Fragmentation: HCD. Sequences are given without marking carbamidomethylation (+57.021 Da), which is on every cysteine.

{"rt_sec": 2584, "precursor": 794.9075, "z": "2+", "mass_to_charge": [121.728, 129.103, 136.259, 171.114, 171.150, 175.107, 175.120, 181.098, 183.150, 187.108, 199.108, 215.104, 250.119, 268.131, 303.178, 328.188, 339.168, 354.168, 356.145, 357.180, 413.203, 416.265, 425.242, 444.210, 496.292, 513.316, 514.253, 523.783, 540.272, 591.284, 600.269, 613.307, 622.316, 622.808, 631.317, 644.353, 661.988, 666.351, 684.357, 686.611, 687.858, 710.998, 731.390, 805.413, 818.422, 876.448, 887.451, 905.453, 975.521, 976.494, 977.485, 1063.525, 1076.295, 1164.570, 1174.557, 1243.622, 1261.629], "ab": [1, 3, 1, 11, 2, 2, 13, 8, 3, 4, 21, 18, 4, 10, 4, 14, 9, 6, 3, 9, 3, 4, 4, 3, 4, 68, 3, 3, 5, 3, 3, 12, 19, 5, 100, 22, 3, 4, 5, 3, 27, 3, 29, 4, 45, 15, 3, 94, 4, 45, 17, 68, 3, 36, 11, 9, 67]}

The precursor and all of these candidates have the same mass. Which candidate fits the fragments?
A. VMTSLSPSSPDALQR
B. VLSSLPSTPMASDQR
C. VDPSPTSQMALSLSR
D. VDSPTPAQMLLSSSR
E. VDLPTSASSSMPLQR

Candidate E. Totals of matched b and y ions: 3 for A, 2 for B, 3 for C, 4 for D and 18 for E.

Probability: 99%
Peak labels:
int PT-CO: 171.114
y(1): 175.120
int PT-H2O: 181.098
a(2): 187.108
int PT: 199.108
b(2): 215.104
y(2): 303.178
b(3): 328.188
int PTSA: 357.180
y(3): 416.265
b(4): 425.242
int PTSAS: 444.210
y(4)-NH3: 496.292
y(4): 513.316
y(12)-H2O²⁺: 622.316
y(12)-NH3²⁺: 622.808
y(12)²⁺: 631.317
y(5): 644.353
b(7)-H2O: 666.351
b(7): 684.357
y(13)²⁺: 687.858
y(6): 731.390
y(7): 818.422
y(8)-H2O: 887.451
y(8): 905.453
y(9): 976.494
y(10): 1063.525
y(11): 1164.570
y(12)-H2O: 1243.622
y(12): 1261.629